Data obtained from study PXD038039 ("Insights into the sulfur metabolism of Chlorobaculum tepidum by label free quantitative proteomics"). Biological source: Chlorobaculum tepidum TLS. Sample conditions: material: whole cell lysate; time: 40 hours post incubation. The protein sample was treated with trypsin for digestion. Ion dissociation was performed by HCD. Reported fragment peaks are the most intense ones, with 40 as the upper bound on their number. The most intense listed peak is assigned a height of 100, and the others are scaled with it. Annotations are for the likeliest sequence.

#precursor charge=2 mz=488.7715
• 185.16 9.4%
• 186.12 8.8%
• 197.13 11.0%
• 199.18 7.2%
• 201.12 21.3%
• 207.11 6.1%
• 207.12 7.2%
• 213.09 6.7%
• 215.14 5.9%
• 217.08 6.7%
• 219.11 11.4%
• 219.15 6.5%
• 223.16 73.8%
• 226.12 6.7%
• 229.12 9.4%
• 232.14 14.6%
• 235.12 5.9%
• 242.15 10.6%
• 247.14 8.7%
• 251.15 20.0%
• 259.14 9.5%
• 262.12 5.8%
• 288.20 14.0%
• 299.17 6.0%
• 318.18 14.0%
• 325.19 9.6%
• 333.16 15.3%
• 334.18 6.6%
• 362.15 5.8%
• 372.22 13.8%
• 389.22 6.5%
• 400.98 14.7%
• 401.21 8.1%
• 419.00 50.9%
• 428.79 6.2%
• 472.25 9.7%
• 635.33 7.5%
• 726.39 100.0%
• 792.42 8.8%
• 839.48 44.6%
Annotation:
  223.16 a2
  251.15 b2
  334.18 int(GLY)
  726.39 y6
  839.48 y7
Candidate: HIGLYAFR [80%]
Neutral mass: 975.528 Da